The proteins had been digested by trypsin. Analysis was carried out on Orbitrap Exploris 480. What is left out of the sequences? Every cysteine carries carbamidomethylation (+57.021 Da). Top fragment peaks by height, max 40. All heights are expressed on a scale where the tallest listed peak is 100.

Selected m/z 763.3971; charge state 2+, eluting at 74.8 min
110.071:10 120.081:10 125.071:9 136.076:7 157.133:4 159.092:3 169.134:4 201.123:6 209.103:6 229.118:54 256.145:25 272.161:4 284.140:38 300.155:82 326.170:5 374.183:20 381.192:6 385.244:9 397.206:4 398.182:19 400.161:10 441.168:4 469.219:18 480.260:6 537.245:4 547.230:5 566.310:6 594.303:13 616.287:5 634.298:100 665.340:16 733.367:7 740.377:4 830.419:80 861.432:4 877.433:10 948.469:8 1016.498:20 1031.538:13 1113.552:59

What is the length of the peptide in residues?
Peptide length = 13 residues.

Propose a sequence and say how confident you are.
#1 LDALPWPVPYHAF (confidence 0.99)

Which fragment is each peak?
immonium H = 110.07 | immonium F = 120.08 | immonium Y = 136.08 | immonium W = 159.09 | a2 = 201.12 | int HA = 209.10 | b2 = 229.12 | int PW-CO = 256.15 | a3 = 272.16 | int PW = 284.14 | b3 = 300.16 | y3 = 374.18 | int PWP = 381.19 | int DALP = 397.21 | int PYH = 398.18 | int PYHA = 469.22 | int PWPV = 480.26 | y4 = 537.25 | int PVPYH = 594.30 | y5 = 634.30 | int PVPYHA = 665.34 | y6 = 733.37 | int PWPVPY = 740.38 | y7 = 830.42 | y8 = 1016.50 | y9 = 1113.55